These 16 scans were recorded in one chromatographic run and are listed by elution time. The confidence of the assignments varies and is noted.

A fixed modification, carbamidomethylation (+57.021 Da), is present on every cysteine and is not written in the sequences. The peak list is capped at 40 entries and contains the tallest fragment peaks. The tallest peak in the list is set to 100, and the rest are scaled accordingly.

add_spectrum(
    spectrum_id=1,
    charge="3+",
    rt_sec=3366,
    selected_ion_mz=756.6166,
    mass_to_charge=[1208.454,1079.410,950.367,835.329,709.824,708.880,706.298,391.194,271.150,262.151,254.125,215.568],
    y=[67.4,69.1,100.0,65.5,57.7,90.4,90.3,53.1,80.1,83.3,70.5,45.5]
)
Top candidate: NRPKS[Phospho]TS[Phospho]EEEDEGEEESR
ID confidence: 0.40
Could also be: NRPKS[Phospho]T[Phospho]SEEEDEGEEESR - 0.25; NRPKST[Phospho]S[Phospho]EEEDEGEEESR - 0.25
The doubt is over which residue is modified.
Protein: Resistance to inhibitors of cholinesterase protein 3 (ric-3, Q22472)
Assignments under the best match: {"y8": 950.367, "y6": 706.298, "y2": 262.151, "b2": 271.150, "b2-NH3": 254.125, "y9": 1079.410, "y10": 1208.454, "y3": 391.194}

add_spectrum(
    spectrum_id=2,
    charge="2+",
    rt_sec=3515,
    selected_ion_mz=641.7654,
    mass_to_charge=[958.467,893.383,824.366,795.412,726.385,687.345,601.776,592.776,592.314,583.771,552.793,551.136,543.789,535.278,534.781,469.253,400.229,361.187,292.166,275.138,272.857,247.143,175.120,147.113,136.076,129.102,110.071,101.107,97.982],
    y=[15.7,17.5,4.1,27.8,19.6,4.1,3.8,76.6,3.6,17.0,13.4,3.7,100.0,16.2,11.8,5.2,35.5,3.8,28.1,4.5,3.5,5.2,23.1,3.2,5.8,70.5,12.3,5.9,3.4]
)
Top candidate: KYS[Phospho]GTVS[Phospho]PQR
ID confidence: 0.98
Protein: Regulator of G-protein signaling rgs-1 (rgs-1, P34295) | Order not shown by the fragments: K1-Y2, G4-S7, P8-Q9
Assignments: {"prec-H3PO4 2+": 592.776, "y3": 400.229, "b2": 292.166, "y1": 175.120, "y7-H3PO4": 726.385, "y8-H3PO4": 893.383, "a1": 101.107, "imm. Y": 136.076, "y4-H3PO4": 469.253, "b2-NH3": 275.138, "y7": 824.366, "b3-H3PO4": 361.187}

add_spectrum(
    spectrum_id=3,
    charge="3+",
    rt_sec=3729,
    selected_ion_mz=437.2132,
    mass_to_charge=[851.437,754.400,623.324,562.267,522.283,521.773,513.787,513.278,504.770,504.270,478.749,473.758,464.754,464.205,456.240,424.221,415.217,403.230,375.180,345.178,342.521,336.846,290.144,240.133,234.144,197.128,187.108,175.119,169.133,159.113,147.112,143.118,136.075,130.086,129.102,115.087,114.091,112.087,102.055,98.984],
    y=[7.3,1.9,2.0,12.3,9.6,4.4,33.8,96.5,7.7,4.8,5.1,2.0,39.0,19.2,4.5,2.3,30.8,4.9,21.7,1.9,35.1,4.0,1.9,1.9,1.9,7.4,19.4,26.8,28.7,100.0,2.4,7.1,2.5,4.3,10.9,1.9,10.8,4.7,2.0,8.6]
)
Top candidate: SVPVSRNS[Phospho]LDR
ID confidence: 0.50
Could also be: SVPVS[Phospho]RNSLDR - 0.45
The doubt is over which residue is modified.
Protein: MIF4G domain-containing protein (ifg-1, A0A486WX07)
Assignments under the best match: {"a2": 159.113, "y9-H3PO4 2+": 513.278, "y8-H3PO4 2+": 464.754, "y7-H3PO4 2+": 415.217, "int. VP-CO": 169.133, "y1": 175.119, "y9 3+": 375.180, "b2": 187.108, "y7 2+": 464.205, "y9 2+": 562.267, "int. VP": 197.128, "y3": 403.230, "imm. R-NH3": 112.087, "y2": 290.144}

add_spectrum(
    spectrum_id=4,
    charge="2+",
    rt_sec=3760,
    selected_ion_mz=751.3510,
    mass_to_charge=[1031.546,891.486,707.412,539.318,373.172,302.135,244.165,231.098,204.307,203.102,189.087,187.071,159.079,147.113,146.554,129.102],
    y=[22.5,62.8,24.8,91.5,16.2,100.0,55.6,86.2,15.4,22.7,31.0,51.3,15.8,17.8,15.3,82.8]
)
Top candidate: TEAAAS[Phospho]PSPAPPTPK
ID confidence: 0.99
Protein: RRM domain-containing protein (melo-1, Q9U202) | Order not shown by the fragments: T1-E2, A5-S6, P7-S8, P9-A10, P11-T13
Assignments: {"b3": 302.135, "y5": 539.318, "b2": 231.098, "y1-H2O": 129.102, "y9": 891.486, "y2": 244.165, "y7": 707.412, "a2": 203.102, "y11-H3PO4": 1031.546, "y1": 147.113, "b4": 373.172}

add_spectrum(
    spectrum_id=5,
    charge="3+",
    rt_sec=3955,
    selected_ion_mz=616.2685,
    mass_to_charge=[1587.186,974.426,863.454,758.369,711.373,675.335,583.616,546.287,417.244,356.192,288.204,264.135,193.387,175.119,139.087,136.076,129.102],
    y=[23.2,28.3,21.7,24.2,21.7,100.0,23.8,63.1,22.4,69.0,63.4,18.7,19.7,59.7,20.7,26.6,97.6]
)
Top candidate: RKES[Phospho]LDSEM[Oxidation]EEEIR
ID confidence: 0.90
Protein: Serine/threonine-protein kinase cst-1 (cst-1, Q9NB31) | Order not shown by the fragments: R1-M9
Assignments: {"y5": 675.335, "b6-H3PO4 2+": 356.192, "y2": 288.204, "y4": 546.287, "y1": 175.119, "y6-CH4SO": 758.369, "prec-H3PO4 3+": 583.616, "y3": 417.244, "b6-H3PO4": 711.373}

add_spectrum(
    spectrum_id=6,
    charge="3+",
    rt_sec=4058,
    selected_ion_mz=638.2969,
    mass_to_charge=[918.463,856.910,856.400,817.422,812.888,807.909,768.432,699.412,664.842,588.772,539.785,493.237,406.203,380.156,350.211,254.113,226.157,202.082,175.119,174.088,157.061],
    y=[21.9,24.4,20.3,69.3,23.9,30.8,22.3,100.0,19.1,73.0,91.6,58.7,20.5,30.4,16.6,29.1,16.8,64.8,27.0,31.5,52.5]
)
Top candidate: NSSSINS[Phospho]PKTPNISGSSR
ID confidence: 0.75
Could also be: NSSS[Phospho]INSPKTPNISGSSR - 0.10
The doubt is over which residue is modified.
Protein: Serine/arginine repetitive matrix protein 2-like (CELE_F49C12.15, G5EEX7)
Assignments under the best match: {"y8": 817.422, "b2": 202.082, "y5": 493.237, "a2": 174.088, "y1": 175.119, "y15 2+": 812.888, "y9": 918.463, "y4": 406.203, "y16 2+": 856.400, "int. PK": 226.157}

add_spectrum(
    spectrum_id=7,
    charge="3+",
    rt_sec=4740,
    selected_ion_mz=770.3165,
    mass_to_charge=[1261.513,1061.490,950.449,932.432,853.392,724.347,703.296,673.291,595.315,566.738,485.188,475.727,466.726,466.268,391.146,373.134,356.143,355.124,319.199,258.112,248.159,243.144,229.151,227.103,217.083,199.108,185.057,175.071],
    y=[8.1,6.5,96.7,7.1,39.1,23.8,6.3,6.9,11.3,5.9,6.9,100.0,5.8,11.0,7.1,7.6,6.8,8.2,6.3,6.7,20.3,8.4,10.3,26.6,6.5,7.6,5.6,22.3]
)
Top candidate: SSTDLNKSS[Phospho]DDEPEEEFATK
ID confidence: 0.50
Could also be: SSTDLNKS[Phospho]SDDEPEEEFATK - 0.45
The doubt is over which residue is modified.
Protein: Serine/arginine repetitive matrix protein 2-like (CELE_F49C12.15, G5EEX7)
Assignments under the best match: {"y8 2+": 475.727, "y8": 950.449, "y7": 853.392, "int. EP": 227.103, "y6": 724.347, "b2": 175.071, "y2": 248.159, "y5": 595.315, "y4": 466.268, "int. NK": 243.144, "b12-H3PO4": 1261.513, "b4-H2O": 373.134, "int. EP-CO": 199.108, "y8-H2O": 932.432, "b4": 391.146, "int. EPEE": 485.188, "int. EPE": 356.143, "b3-H2O": 258.112, "int. TD": 217.083, "y9-H2O": 1061.490, "int. PEEEFA": 703.296, "y3": 319.199, "b11-H3PO4 2+": 566.738, "y8-H2O 2+": 466.726}

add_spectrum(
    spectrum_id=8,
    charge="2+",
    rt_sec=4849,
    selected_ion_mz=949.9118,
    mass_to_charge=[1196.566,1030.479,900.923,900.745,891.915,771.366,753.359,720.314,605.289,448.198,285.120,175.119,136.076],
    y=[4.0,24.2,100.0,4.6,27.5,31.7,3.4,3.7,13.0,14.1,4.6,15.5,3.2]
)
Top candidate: EADRIADGALS[Phospho]DSEVDR
ID confidence: 0.90
Protein: LNS2/PITP domain-containing protein (lpin-1, Q9XXT5) | Order not shown by the fragments: E1-D7, G8-S11, S13-D16
Assignments: {"prec-H3PO4 2+": 900.923, "b7": 771.366, "y10-H3PO4": 1030.479, "y1": 175.119, "y5": 605.289, "b12-H3PO4": 1196.566, "y6": 720.314, "b7-H2O": 753.359}

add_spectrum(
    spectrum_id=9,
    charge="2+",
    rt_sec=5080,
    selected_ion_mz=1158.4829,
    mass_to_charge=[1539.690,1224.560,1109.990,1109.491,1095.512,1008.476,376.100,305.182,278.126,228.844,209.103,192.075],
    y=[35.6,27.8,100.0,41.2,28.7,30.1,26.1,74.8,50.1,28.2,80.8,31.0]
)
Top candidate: AHS[Phospho]SDAQDTVESSASDTLESAK
ID confidence: 0.80
Could also be: AHSS[Phospho]DAQDTVESSASDTLESAK - 0.05
The doubt is over which residue is modified.
Protein: Plant Late Embryo Abundant (LEA) related (lea-1, H2FLL1)
Assignments under the best match: {"prec-H3PO4 2+ isotope": 1109.990, "b2": 209.103, "y3": 305.182, "b3-H3PO4": 278.126, "prec-H3PO4 2+": 1109.491, "y15": 1539.690, "y10": 1008.476, "y11": 1095.512, "y12": 1224.560, "b3": 376.100}

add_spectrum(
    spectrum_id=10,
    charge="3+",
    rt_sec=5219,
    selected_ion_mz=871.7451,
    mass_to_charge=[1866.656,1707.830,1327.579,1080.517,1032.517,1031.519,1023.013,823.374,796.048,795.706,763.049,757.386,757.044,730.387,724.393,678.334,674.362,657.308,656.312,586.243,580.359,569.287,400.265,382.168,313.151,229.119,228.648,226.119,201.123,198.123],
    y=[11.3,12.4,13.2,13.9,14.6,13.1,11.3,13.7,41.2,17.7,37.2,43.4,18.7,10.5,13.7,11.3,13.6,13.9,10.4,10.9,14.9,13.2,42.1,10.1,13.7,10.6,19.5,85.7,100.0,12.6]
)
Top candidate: DIPQSSADALTS[Phospho]PITTKEPT[Phospho]PKR
ID confidence: 0.55
Could also be: DIPQSS[Phospho]ADALTSPITTKEPT[Phospho]PKR - 0.10; DIPQS[Phospho]SADALTSPITTKEPT[Phospho]PKR - 0.10; DIPQSSADALT[Phospho]SPITTKEPT[Phospho]PKR - 0.10
The doubt is over which residue is modified.
Protein: JNK-interacting protein (unc-16, P34609)
Assignments under the best match: {"a2": 201.123, "y3": 400.265, "y21 3+ isotope": 796.048, "y21 3+": 795.706, "y5-H3PO4": 580.359, "y19 2+": 1080.517, "int. PQS": 313.151, "y11 2+": 674.362, "y9 2+": 569.287, "y19-H3PO4 2+": 1031.519, "y5": 678.334, "b2": 229.119}

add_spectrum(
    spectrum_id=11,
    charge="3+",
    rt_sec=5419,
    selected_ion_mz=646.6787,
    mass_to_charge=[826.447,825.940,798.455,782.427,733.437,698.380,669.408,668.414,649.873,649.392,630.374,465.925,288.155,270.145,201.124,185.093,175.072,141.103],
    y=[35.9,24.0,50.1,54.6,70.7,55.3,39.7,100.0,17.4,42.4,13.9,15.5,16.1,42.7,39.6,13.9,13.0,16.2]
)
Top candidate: SSISPAPPRPVT[Phospho]PPLSVR
ID confidence: 0.90
Protein: Ack-related non-receptor tyrosine kinase (ark-1, G5EBZ8) | Order not shown by the fragments: P5-A6, P7-T12, P13-R18
Assignments: {"y6": 668.414, "y14-H3PO4 2+": 733.437, "y12 2+": 698.380, "y14 2+": 782.427, "b3-H2O": 270.145, "y12-H3PO4 2+": 649.392, "int. SI": 201.124, "y15 2+ isotope": 826.447, "y15 2+": 825.940, "b3": 288.155, "int. SP": 185.093, "b2": 175.072}

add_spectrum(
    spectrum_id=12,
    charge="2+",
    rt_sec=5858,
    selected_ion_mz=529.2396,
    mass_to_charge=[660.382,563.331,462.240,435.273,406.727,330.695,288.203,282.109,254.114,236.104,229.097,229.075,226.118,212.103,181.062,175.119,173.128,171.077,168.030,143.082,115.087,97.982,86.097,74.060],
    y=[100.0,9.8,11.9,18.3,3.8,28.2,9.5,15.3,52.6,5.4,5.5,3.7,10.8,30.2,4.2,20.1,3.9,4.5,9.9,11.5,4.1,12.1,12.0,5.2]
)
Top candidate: [Acetyl]-SST[Phospho]PQFLR
ID confidence: 0.65
Could also be: [Acetyl]-SS[Phospho]TPQFLR - 0.20; [Acetyl]-S[Phospho]STPQFLR - 0.15
The doubt is over which residue is modified.
Protein: Galectin (lec-1, O45904)
Assignments under the best match: {"y5": 660.382, "y5 2+": 330.695, "y1": 175.119, "y3": 435.273, "imm. L/I": 86.097, "int. PQ": 226.118, "y4": 563.331, "y2": 288.203}

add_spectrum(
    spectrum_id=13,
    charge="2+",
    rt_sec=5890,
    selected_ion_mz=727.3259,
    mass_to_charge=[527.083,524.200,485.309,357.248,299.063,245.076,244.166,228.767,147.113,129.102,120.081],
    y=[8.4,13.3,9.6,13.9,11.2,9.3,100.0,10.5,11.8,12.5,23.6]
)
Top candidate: EDLS[Phospho]DSELQLPK
ID confidence: 0.55
Could also be: EDLSDS[Phospho]ELQLPK - 0.35
The doubt is over which residue is modified.
Protein: Protein kup-1 (kup-1, P34705)
Assignments under the best match: {"y2": 244.166, "y3": 357.248, "y1-H2O": 129.102, "y1": 147.113, "y4": 485.309, "b2": 245.076}

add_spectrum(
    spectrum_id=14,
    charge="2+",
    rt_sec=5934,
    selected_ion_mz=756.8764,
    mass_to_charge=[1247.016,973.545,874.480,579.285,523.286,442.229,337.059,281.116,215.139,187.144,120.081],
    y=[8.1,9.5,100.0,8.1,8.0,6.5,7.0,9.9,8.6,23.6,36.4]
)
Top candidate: TLS[Phospho]GTVPVVGYSPR
ID confidence: 0.65
Could also be: TLSGT[Phospho]VPVVGYSPR - 0.20
The doubt is over which residue is modified.
Protein: Zinc finger protein ztf-7 (ztf-7, Q20448)
Assignments under the best match: {"y8": 874.480, "a2": 187.144, "y9": 973.545, "b2": 215.139, "y5": 579.285, "b5-H3PO4": 442.229}

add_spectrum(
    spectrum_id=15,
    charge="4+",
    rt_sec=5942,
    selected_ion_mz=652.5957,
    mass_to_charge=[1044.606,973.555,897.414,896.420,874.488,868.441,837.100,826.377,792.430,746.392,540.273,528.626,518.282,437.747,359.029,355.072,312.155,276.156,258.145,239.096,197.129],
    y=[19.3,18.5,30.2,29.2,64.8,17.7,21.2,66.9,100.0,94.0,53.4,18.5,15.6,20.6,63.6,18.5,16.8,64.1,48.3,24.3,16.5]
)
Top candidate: VDGRPGENAKPVDLDAVKVELEEK
ID confidence: 0.90
Protein: Pyruvate carboxylase 1 (pyc-1, O17732) | Order not shown by the fragments: V1-A9, P11-D15, V19-E20, L21-E22, E23-K24
Assignments: {"y14 2+": 792.430, "y6": 746.392, "y7": 874.488, "y2": 276.156, "y2-H2O": 258.145, "b9": 896.420, "y7 2+": 437.747, "y9": 1044.606, "y14 3+": 528.626, "y8": 973.555, "int. PVD": 312.155, "int. PV": 197.129, "y4": 518.282}

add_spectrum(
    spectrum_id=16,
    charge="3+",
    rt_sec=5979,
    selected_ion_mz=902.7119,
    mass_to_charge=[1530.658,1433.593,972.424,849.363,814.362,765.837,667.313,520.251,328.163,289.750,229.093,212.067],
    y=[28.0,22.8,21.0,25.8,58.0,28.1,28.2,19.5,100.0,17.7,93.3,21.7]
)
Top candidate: NNVVDDS[Phospho]PASPPPSNYSSMFGSSNR
ID confidence: 0.60
Could also be: NNVVDDSPAS[Phospho]PPPSNYSSMFGSSNR - 0.30
The doubt is over which residue is modified.
Protein: C3H1-type domain-containing protein (CELE_T26A8.4, Q22805)
Assignments under the best match: {"b3": 328.163, "b2": 229.093, "y15 2+": 814.362, "y6": 667.313, "y14 2+": 765.837, "y14": 1530.658, "y16-NH3 2+": 849.363, "y13": 1433.593, "b2-NH3": 212.067, "y9": 972.424, "y5": 520.251}

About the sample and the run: Sample origin: Caenorhabditis elegans. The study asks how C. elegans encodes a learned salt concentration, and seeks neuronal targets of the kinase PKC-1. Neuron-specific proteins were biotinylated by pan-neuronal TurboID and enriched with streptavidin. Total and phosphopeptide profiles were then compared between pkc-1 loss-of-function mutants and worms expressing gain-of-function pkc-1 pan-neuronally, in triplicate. The sample: material: whole animals, neuronal proteins labelled by TurboID; genotype: pan-neuronal pkc-1(A160E) gain of function; pan-neuronal TurboID; time: young adult; extract: streptavidin-enriched proteins, phosphopeptides. Protease for the digest: trypsin. Which instrument and fragmentation? Q Exactive HF and HCD.